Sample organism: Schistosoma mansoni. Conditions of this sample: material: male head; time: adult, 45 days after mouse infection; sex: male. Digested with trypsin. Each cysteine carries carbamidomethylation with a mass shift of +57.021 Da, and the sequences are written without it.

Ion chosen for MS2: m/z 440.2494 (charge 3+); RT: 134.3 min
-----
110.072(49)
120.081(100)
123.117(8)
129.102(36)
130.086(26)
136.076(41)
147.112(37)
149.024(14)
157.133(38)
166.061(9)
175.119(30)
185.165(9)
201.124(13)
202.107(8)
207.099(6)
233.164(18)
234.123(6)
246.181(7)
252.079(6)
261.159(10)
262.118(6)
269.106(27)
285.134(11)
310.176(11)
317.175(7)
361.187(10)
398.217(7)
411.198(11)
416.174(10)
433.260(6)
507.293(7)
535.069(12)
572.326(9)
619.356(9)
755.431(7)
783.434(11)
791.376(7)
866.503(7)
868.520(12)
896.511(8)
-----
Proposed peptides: {"AIMHFLVNFVK": "strong, 90%"}
Modifications: none
Molecular formula: C64H99N15O13S
Error: -0.3 ppm
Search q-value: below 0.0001
Protein: dynamin GTPase (G4V9Q0)
Position in protein: 622-632
Taxon: Schistosoma mansoni
Residues whose order the peaks leave open: A1-H4, F5-V7, N8-F9
Annotated peaks: immonium H (110.072), immonium F (120.081), y1-18 (129.102), y1-17 (130.086), y1 (147.112), a2 (157.133), internal FL-28 (233.164), internal NF-28 (234.123), y2 (246.181), internal FL (261.159), internal NF (262.118), internal MH (269.106), internal HF (285.134), internal VNF (361.187), internal HFL (398.217), internal MHF (416.174), y4 (507.293), y7 (866.503)